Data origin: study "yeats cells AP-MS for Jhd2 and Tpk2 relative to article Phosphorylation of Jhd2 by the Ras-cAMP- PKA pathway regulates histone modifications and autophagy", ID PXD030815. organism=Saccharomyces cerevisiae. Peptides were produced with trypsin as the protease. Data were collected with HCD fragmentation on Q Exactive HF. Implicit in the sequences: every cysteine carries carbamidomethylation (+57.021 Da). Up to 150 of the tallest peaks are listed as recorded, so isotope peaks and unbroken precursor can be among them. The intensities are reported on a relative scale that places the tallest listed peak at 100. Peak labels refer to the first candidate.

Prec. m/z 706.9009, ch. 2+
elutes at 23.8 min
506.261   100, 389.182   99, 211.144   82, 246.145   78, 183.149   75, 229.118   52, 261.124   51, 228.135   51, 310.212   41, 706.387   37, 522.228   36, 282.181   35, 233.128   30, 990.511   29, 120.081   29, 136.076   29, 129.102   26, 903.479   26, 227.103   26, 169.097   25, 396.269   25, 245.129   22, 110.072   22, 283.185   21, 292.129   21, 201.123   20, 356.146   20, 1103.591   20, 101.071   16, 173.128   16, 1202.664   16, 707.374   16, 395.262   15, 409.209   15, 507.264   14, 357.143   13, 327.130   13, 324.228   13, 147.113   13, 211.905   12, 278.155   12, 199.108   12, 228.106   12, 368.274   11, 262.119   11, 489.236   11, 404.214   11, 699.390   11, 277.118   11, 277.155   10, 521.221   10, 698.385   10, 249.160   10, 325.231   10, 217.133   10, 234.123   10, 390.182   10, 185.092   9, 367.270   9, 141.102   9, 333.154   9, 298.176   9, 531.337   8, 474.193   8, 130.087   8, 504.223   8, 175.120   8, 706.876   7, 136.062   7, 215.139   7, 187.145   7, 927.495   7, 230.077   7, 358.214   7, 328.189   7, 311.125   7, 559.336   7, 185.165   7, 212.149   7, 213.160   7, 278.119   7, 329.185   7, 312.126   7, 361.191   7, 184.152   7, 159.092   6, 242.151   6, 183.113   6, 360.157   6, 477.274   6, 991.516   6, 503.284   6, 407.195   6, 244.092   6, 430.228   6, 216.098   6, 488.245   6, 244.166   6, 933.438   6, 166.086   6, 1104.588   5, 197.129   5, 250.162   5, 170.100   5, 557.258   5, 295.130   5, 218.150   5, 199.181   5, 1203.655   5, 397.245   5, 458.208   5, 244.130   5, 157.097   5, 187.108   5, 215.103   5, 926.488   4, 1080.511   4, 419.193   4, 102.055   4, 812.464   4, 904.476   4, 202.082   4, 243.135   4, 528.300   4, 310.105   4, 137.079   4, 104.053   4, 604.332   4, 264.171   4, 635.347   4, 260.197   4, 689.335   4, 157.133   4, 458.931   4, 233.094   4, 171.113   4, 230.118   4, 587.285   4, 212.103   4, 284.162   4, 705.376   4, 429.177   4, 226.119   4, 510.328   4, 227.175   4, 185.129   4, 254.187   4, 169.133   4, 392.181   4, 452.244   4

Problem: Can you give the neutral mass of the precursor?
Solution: First m/z − 1.00728, then × 2: 1411.787 Da.

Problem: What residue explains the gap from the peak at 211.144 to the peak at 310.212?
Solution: Delta = 99.068; match: valine (V) (residue mass 99.068).

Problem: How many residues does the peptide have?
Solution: 14 amino acid residues.

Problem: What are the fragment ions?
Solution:
147.11 y1
218.15 y2
404.21 y4
503.28 y5
604.33 y6
903.48 y9
452.24 y9++
990.51 y10
1103.59 y11
1202.66 y12
211.14 b2
310.21 b3
510.33 b5
129.10 y1-H2O
130.09 y1-NH3
201.12 y2-NH3
329.19 y3-H2O
183.15 a2
698.39 precursor-NH3++
298.18 internal-ISP
397.25 internal-VISP
102.06 imm(E)
184.15 a2 isotope
212.15 b2 isotope
904.48 y9 isotope
991.52 y10 isotope
1104.59 y11 isotope

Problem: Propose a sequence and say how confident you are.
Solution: PIVISPTTTVGEAK [99%]

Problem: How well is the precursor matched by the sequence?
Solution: theoretical_mz=706.9034; error=-3.5 ppm.

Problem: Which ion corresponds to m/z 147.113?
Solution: m/z 147.113, ion y1, the last residue (K), charge 1+.